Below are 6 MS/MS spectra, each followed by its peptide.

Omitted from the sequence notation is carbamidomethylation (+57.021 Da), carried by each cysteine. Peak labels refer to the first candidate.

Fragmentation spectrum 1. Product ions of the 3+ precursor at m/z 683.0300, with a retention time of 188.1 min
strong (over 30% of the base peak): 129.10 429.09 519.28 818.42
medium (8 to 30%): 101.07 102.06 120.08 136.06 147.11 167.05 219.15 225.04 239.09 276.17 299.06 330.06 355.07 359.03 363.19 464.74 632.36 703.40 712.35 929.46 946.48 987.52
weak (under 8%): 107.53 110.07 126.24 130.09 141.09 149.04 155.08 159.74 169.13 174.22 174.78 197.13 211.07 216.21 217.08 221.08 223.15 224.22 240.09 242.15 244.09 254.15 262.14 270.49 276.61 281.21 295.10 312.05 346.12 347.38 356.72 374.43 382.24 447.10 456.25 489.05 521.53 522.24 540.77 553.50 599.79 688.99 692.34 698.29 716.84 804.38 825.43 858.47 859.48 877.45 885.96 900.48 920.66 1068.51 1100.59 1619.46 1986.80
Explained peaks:
  147.11 y_1 +K
  262.14 y_2 +D
  363.19 y_3 +T
  519.28 y_5 +GV
  632.36 y_6 +L
  703.40 y_7 +A
  818.42 y_8 +D
  946.48 y_9 +Q
  885.96 y_17²⁺
  276.17 b_2 +FK
  858.47 b_8
  987.52 b_9 +E
  1100.59 b_10 +L
  129.10 y_1-H2O
  130.09 y_1-NH3
  929.46 y_9-NH3
  464.74 y_9-H2O²⁺
  877.45 y_17-NH3²⁺
  242.15 ALG internal
  254.15 PGV internal
  346.12 SEE internal
  382.24 KPGV internal
  101.07 imm(Q)
  102.06 imm(E)
  120.08 imm(F)
  859.48 b_8 iso1
Matches:
* FKPGVISEELQDALGVTDK at M+1 (0.90)
Explained intensity: 54%
Source protein: Zinc finger CCHC domain-containing protein 8 (ZCCHC8, Q6NZY4)
Protein's organism: Homo sapiens
Precursor neutral mass: 2046.068 Da (M+1 peak)
Order not fixed by the main ion series: F1-K2, P3-E8, G15-V16

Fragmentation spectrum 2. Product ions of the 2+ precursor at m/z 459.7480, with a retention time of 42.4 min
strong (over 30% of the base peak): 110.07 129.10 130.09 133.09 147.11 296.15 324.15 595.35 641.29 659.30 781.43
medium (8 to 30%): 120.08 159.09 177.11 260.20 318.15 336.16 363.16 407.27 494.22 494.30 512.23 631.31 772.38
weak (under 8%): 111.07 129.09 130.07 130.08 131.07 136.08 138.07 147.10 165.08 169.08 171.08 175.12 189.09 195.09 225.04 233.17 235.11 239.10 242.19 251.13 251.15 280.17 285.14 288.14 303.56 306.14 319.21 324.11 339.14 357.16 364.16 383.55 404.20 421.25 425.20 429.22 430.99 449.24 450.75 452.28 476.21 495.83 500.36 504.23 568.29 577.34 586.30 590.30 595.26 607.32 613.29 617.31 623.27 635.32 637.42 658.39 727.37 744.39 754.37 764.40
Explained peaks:
  147.11 y_1 +K
  260.20 y_2 +L
  407.27 y_3 +F
  494.30 y_4 +S
  595.35 y_5 +T
  781.43 y_6 +W
  324.15 b_2 +HW
  425.20 b_3 +T
  512.23 b_4 +S
  659.30 b_5 +F
  772.38 b_6 +L
  129.10 y_1-H2O
  130.09 y_1-NH3
  242.19 y_2-H2O
  577.34 y_5-H2O
  764.40 y_6-NH3
  306.14 b_2-H2O
  494.22 b_4-H2O
  641.29 b_5-H2O
  754.37 b_6-H2O
  296.15 a_2
  631.31 a_5
  744.39 a_6
  450.75 parent-H2O²⁺
  171.08 TS-H2O internal
  189.09 TS internal
  235.11 SF internal
  288.14 WT internal
  318.15 TSF-H2O internal
  336.16 TSF internal
  449.24 TSFL internal
  110.07 imm(H)
  120.08 imm(F)
  159.09 imm(W)
Matches:
* HWTSFLK (0.99)
Mass error: +6.0 ppm
Explained intensity: 78%
Precursor neutral mass: 917.481 Da
Order not fixed by the main ion series: none

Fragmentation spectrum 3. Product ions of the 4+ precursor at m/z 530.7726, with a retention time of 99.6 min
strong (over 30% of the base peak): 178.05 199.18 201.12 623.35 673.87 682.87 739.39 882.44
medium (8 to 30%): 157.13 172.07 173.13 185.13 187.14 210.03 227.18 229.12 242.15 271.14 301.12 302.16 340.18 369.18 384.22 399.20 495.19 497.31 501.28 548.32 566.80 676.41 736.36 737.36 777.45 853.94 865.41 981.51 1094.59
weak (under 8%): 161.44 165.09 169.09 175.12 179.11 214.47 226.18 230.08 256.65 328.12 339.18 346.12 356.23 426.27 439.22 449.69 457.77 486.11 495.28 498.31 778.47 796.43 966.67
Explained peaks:
  175.12 y_1 +R
  548.32 y_4 +PYI
  676.41 y_5 +K
  777.45 y_6 +T
  457.77 y_7²⁺ +H
  501.28 y_8²⁺ +S
  566.80 y_9²⁺ +M
  623.35 y_10²⁺ +L
  673.87 y_11²⁺ +T
  739.39 y_12²⁺ +M
  229.12 b_2 +DL
  201.12 a_2
  301.12 AND internal
Matches:
* DLANDIMTLMSHTKPYIR at M+1 (0.90)
Explained intensity: 36%
Source protein: AP-3 complex subunit delta-1 (AP3D1, O14617)
Protein's organism: Homo sapiens
Precursor neutral mass: 2119.061 Da (M+1 peak)
Order not fixed by the main ion series: D1-L2, A3-I6, P15-I17

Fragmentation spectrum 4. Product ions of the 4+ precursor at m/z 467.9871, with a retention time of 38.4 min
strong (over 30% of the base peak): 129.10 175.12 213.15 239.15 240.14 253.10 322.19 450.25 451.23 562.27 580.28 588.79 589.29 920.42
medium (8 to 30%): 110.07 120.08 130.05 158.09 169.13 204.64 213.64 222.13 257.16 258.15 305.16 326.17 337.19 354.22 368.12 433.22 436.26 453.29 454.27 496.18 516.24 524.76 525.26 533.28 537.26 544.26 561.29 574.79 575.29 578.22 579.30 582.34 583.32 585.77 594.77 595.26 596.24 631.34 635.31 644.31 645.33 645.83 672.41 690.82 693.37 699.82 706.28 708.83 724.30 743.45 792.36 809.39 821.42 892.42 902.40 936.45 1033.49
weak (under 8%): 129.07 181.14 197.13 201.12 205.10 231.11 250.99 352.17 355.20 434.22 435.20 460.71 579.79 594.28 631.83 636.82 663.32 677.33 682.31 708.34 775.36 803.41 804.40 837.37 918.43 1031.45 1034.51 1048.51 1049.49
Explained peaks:
  175.12 y_1 +R
  322.19 y_2 +F
  451.23 y_3 +Q[+0.9840]
  580.28 y_4 +E
  693.37 y_5 +L
  821.42 y_6 +Q
  936.45 y_7 +D
  537.26 y_8²⁺ +H
  594.77 y_9²⁺ +D
  644.31 y_10²⁺ +V
  708.83 y_11²⁺ +E
  257.16 b_2 +KQ
  354.22 b_3 +P
  453.29 b_4 +V
  1048.51 b_9
  524.76 b_9²⁺
  588.79 b_10²⁺ +Q
  645.33 b_11²⁺ +L
  158.09 y_1-NH3
  305.16 y_2-NH3
  433.22 y_3-H2O
  562.27 y_4-H2O
  803.41 y_6-H2O
  804.40 y_6-NH3
  918.43 y_7-H2O
  585.77 y_9-H2O²⁺
  635.31 y_10-H2O²⁺
  699.82 y_11-H2O²⁺
  239.15 b_2-H2O
  240.14 b_2-NH3
  337.19 b_3-NH3
  436.26 b_4-NH3
  516.24 b_9-NH3²⁺
  579.79 b_10-H2O²⁺
  636.82 b_11-NH3²⁺
  169.13 PV-CO internal
  197.13 PV internal
  253.10 DH internal
  326.17 PVE internal
  352.17 VDH internal
  368.12 DHD internal
  496.18 DHDQ internal
  677.33 PVEVDH internal
  110.07 imm(H)
  120.08 imm(F)
  589.29 b_10²⁺ iso1
  645.83 b_11²⁺ iso1
Matches:
* KQPVEVDHDQLEQ[+0.9840]FR (0.98)
Mass error: +6.9 ppm
Explained intensity: 60%
Source protein: Carbonic anhydrase 5B, mitochondrial (CA5B, Q9Y2D0)
Protein's organism: Homo sapiens
Precursor neutral mass: 1867.919 Da
Order not fixed by the main ion series: K1-Q2

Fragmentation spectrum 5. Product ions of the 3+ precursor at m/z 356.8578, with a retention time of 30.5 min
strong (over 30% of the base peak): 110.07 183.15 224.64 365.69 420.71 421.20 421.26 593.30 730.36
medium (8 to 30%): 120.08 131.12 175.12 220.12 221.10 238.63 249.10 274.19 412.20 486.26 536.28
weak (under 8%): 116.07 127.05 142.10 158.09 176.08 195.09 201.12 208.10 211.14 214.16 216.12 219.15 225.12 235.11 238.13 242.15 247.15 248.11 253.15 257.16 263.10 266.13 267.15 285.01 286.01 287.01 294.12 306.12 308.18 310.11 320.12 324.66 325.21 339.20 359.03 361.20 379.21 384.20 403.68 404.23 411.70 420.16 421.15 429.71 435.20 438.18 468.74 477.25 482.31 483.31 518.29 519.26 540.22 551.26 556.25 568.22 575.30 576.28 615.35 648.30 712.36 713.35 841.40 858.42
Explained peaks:
  175.12 y_1 +R
  274.19 y_2 +V
  421.26 y_3 +F
  536.28 y_4 +D
  593.30 y_5 +G
  730.36 y_6 +H
  365.69 y_6²⁺
  858.42 y_7 +Q
  429.71 y_7²⁺
  486.26 y_8²⁺ +I
  211.14 b_2 +PI
  339.20 b_3 +Q
  238.63 b_4²⁺ +H
  267.15 b_5²⁺ +G
  648.30 b_6 +D
  324.66 b_6²⁺
  158.09 y_1-NH3
  257.16 y_2-NH3
  404.23 y_3-NH3
  519.26 y_4-NH3
  575.30 y_5-H2O
  576.28 y_5-NH3
  712.36 y_6-H2O
  841.40 y_7-NH3
  420.71 y_7-H2O²⁺
  421.20 y_7-NH3²⁺
  477.25 y_8-H2O²⁺
  183.15 a_2
  195.09 HG internal
  214.16 IQ-CO internal
  219.15 FV-CO internal
  235.11 DF-CO internal
  238.13 QH-CO internal
  242.15 IQ internal
  247.15 FV internal
  263.10 DF internal
  266.13 QH internal
  310.11 HGD internal
  320.12 GDF internal
  379.21 IQH internal
  438.18 QHGD internal
  110.07 imm(H)
  120.08 imm(F)
Matches:
* PIQHGDFVR (0.99)
Mass error: +0.3 ppm
Explained intensity: 74%
Source protein: NAD-dependent protein lipoamidase sirtuin-4, mitochondrial (SIRT4, Q9Y6E7)
Protein's organism: Homo sapiens
Precursor neutral mass: 1067.552 Da
Order not fixed by the main ion series: none

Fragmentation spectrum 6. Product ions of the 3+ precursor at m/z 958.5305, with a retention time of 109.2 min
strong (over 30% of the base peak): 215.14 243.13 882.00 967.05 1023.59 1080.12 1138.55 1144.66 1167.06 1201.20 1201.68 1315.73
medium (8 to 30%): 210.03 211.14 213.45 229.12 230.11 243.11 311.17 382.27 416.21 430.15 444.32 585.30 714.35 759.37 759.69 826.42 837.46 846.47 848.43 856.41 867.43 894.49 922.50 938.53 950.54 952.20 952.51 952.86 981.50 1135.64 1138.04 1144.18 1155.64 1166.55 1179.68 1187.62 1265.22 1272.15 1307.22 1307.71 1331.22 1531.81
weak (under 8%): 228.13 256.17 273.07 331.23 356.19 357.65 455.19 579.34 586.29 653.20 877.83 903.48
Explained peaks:
  331.23 y_3 +ALK
  444.32 y_4 +L
  1307.71 y_12
  846.47 y_15²⁺ +DRL
  882.00 y_16²⁺ +A
  938.53 y_17²⁺ +I
  967.05 y_18²⁺ +G
  1023.59 y_19²⁺ +L
  1080.12 y_20²⁺ +L
  1144.18 y_21²⁺ +Q
  1201.20 y_22²⁺ +N
  1265.22 y_23²⁺ +Q
  1315.73 y_24²⁺ +T
  243.13 b_2 +IE
  586.29 b_5 +TQN
  714.35 b_6 +Q
  1307.22 b_24²⁺
  837.46 y_15-H2O²⁺
  1135.64 y_21-NH3²⁺
  922.50 b_8-H2O
  903.48 b_17-NH3²⁺
  215.14 a_2
  952.20 parent-H2O³⁺
  228.13 QV internal
  230.11 TQ internal
  243.11 QN internal
  356.19 NQL internal
Matches:
* IETQNQLLGIADRLEAGLEQVHLALK at M+1 (0.85)
* IETQNQ[+0.9840]LLGIADRLEAGLEQVHLALK (0.05)
Explained intensity: 54%
Source protein: Dysferlin (DYSF, O75923)
Protein's organism: Homo sapiens
Precursor neutral mass: 2872.570 Da (M+1 peak)
Order not fixed by the main ion series: I1-E2, D12-L14, E15-H22, L25-K26

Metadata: The sample derives from Homo sapiens. enzyme=trypsin. Fragmentation by HCD.